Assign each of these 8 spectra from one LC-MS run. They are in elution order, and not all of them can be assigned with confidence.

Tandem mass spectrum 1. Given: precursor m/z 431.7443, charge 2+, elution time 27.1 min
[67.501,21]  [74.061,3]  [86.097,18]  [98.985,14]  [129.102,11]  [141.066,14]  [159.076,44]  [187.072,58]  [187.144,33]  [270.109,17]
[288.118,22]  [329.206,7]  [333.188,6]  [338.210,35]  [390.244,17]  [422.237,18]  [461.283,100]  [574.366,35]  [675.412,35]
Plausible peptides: {"GETIASRK with an M+1 precursor": "99%"}
Calculated monoisotopic mass: 860.4716 Da
Source protein: Transketolase (tktA, Q88D62)
Protein's organism: Pseudomonas putida
Measured neutral mass: 861.474 Da (M+1 peak)
Residues the ladder does not order: G1-E2, S6-K8
Identified fragments: y3 = 390.244 | y4 = 461.283 | y5 = 574.366 | y6 = 675.412 | y6++ = 338.210 | b2 = 187.072 | b3 = 288.118 | y1-H2O = 129.102 | y6-H2O++ = 329.206 | b3-H2O = 270.109 | a2 = 159.076 | precursor-H2O++ = 422.237 | imm(T) = 74.061 | imm(L/I) = 86.097

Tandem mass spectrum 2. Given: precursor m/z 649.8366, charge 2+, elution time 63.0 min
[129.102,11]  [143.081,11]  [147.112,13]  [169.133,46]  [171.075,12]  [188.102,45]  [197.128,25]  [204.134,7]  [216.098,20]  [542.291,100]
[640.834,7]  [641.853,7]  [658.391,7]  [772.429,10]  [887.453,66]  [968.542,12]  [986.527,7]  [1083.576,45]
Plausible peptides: {"NTPVN(deam)NGGIGQVK": "75%", "NTPVNN(deam)GGIGQVK": "25%"}
Source protein: Thioredoxin peroxidase (tsaA, Q88NW9)
Protein's organism: Pseudomonas putida
Measured neutral mass: 1297.659 Da
Identified fragments, assuming the first: y1 = 147.112 | y7 = 658.391 | y8 = 772.429 | y9 = 887.453 | y10 = 986.527 | y11 = 1083.576 | y11++ = 542.291 | b2 = 216.098 | y1-H2O = 129.102 | a2 = 188.102 | precursor-H2O++ = 640.834 | internal PV-CO = 169.133 | internal PV = 197.128

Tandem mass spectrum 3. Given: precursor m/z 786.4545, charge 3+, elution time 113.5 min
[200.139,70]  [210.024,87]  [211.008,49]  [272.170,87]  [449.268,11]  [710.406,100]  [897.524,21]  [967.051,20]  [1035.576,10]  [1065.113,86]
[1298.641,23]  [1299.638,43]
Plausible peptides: {"NIPVGSTIHGIELKPGKGAQIAR with an M+1 precursor": "60%"}
Measured neutral mass: 2356.342 Da (M+1 peak)
Identified fragments: y9 = 897.524 | y9++ = 449.268 | y19++ = 967.051 | y21++ = 1065.113 | y21+++ = 710.406 | a2 = 200.139

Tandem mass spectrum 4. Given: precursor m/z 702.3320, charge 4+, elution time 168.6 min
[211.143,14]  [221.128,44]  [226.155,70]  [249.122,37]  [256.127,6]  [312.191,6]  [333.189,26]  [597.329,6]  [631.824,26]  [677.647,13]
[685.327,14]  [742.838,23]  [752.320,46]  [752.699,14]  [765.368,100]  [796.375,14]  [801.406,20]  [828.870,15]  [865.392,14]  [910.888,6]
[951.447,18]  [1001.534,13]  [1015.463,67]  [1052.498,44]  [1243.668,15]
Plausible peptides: {"TATFMPKPLYGDN(deam)GSGMHVHMSIWK": "65%", "TATFMPKPLYGDN(deam)GSGMHVHMSLWK": "25%"}
Measured neutral mass: 2805.299 Da
Identified fragments, assuming the first: y2 = 333.189 | y6 = 801.406 | y12++ = 685.327 | y13++ = 742.838 | y15++ = 828.870 | y18++ = 1015.463 | b3-H2O = 256.127

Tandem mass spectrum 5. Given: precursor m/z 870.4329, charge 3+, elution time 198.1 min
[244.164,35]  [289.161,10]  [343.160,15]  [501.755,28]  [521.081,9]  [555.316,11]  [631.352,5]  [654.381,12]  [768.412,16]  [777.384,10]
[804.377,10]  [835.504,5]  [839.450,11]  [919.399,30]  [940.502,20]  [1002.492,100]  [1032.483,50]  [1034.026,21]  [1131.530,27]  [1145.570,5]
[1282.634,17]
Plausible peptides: {"KAMDSYVTSLMVNDLTAHAANSLR with an M+1 precursor": "60%"}
Measured neutral mass: 2608.277 Da (M+1 peak)
Identified fragments: y6 = 631.352 | y7 = 768.412 | y8 = 839.450 | y9 = 940.502

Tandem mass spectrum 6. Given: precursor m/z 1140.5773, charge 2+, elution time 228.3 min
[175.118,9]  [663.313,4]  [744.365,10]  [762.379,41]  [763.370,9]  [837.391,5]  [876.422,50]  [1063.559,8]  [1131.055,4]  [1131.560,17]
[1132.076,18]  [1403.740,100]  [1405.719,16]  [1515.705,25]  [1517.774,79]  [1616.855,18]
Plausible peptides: {"YAGQDKVNPGSVILSAEMMLR with an M+1 precursor": "85%"}
Calculated monoisotopic mass: 2278.1450 Da
Source protein: Isocitrate dehydrogenase [NADP] (icd, Q88FS2)
Protein's organism: Pseudomonas putida
Measured neutral mass: 2279.140 Da (M+1 peak)
Residues the ladder does not order: Y1-K6, P9-V12, S15-L20
Identified fragments: y1 = 175.118 | y7 = 837.391 | y9 = 1063.559 | y13 = 1403.740 | y14 = 1517.774 | y15 = 1616.855 | b6 = 663.313 | b7 = 762.379 | b8 = 876.422 | b7-H2O = 744.365 | precursor-H2O++ = 1131.055 | precursor-NH3++ = 1131.560

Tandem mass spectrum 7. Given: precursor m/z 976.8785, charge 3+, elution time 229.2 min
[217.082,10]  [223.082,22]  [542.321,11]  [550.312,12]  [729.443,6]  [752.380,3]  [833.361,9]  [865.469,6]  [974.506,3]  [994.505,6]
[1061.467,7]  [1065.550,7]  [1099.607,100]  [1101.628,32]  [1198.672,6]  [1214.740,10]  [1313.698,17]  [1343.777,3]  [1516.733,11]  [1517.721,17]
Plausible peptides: {"RFNVLVASTIIETGIDVPSANTIVIER with an M+1 precursor": "90%"}
Calculated monoisotopic mass: 2926.6128 Da
Source protein: Transcription-repair-coupling factor (mfd, Q88KZ1)
Protein's organism: Pseudomonas putida
Measured neutral mass: 2927.614 Da (M+1 peak)
Residues the ladder does not order: R1-V6, A7-I10, T13-I15, P18-R27
Identified fragments: y10 = 1099.607 | y10++ = 550.312 | y11 = 1198.672 | y12 = 1313.698 | b6 = 729.443 | b10 = 1101.628 | b11 = 1214.740 | b12 = 1343.777 | b16++ = 865.469 | b10-H2O++ = 542.321

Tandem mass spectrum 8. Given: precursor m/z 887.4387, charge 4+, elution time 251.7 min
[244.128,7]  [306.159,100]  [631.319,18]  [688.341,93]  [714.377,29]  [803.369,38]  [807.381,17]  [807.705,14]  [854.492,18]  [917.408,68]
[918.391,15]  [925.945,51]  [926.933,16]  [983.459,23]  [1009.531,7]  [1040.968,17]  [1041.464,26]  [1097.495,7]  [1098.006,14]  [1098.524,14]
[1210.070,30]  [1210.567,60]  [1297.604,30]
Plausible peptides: {"VSGVLLDLGVSSPQ(deam)LDDPERGFSFLNDGPLDMR": "60%", "VSGVLLDLGVSSPQLDDPERGFSFLNDGPLDMR with an M+1 precursor": "15%"}
Measured neutral mass: 3545.726 Da
Identified fragments, assuming the first: y2 = 306.159 | y5 = 631.319 | y6 = 688.341 | y7 = 803.369 | y8 = 917.408 | y16++ = 925.945 | y17++ = 983.459 | y18++ = 1040.968 | y19++ = 1097.495 | y21++ = 1210.567 | y21+++ = 807.381 | y23++ = 1297.604 | b3 = 244.128 | b9 = 854.492 | y18++ M+1 = 1041.464 | y19++ M+1 = 1098.006

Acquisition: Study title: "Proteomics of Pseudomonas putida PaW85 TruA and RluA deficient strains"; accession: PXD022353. The sample under study is from Pseudomonas putida KT2440. Conditions of this sample: strain: PaW85 (KT2440 isogenic); material: whole cells; genotype: rluA deletion; medium: M9 glucose + casamino acids; time: mid-log phase. Digested with trypsin. Analysis was carried out on LTQ Orbitrap XL.